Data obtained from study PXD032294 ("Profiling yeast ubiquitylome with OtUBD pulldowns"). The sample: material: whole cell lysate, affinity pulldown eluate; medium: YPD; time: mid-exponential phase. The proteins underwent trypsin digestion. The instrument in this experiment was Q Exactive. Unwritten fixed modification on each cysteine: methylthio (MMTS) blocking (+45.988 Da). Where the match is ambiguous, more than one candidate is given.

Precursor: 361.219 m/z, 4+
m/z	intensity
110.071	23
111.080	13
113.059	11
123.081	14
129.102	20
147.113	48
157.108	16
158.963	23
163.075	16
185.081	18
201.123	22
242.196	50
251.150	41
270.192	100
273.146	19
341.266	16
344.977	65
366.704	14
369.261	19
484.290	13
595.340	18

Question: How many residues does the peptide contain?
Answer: It contains 12 residues.

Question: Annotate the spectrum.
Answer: {"y1": 147.113, "y5": 595.340, "y6²⁺": 366.704, "b2": 270.192, "b3": 369.261, "b4": 484.290, "y1-H2O": 129.102, "a2": 242.196, "a3": 341.266, "internal LH": 251.150, "immonium H": 110.071}

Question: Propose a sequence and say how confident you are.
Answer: RLVDLLHLATYK
Certainty: near certain
Runners-up: none in contention

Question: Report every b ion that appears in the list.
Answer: b2, b3 and b4.

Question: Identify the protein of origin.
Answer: 3-keto-steroid reductase ERG27 (ERG27, Q12452), residues 207 to 218.